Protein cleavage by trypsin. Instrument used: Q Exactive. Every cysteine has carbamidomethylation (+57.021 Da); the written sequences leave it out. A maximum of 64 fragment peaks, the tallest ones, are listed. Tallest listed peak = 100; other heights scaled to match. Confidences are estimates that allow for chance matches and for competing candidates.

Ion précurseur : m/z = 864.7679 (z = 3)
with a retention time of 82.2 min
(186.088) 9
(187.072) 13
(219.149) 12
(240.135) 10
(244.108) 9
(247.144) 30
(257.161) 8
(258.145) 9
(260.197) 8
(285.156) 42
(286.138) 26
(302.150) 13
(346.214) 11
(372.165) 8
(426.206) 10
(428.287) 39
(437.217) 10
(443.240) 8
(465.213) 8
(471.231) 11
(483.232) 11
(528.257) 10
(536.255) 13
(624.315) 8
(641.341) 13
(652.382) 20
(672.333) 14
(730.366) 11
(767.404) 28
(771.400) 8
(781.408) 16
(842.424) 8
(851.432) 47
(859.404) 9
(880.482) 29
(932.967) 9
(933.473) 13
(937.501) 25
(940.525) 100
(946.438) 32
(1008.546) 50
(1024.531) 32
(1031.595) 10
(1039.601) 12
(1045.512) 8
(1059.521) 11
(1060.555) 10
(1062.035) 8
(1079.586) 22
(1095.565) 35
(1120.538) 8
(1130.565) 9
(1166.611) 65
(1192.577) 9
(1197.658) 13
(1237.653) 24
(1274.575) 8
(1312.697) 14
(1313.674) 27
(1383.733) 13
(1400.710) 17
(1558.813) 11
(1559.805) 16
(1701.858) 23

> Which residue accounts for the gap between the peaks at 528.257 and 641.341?
The gap equals 113.084 and corresponds to leucine or isoleucine (L/I), which has a residue mass of 113.084.

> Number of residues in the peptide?
Number of residues: 25.

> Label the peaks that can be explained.
186.09	internal-GQ
240.14	internal-GIS-18
244.11	internal-WG
257.16	a3
258.15	internal-GIS
260.20	y2
285.16	b3
302.15	internal-PGF
372.17	internal-GQW
428.29	y4
443.24	a4
465.21	internal-YPGF
471.23	b4
528.26	b5
624.32	b6-17
641.34	b6
652.38	y6
767.40	y7
842.42	y17-18^2
851.43	y17^2
880.48	y8
932.97	y18^2
933.47	y18^2+i
1008.55	y10
1045.51	b10
1079.59	y11
1166.61	y12
1192.58	b11
1237.65	y13
1400.71	y14
1701.86	y17

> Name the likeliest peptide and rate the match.
VGQWGISYPGFYASAGAIDSHPALK [almost certain]
Another precursor seems to contribute: GEVMFAASGVTTGDFLK, charge 2, m/z 865.43; its peaks: b2 187.07, b3 286.14, y7 781.41, y9 937.50, y10 1024.53, y11 1095.57, y13 1313.67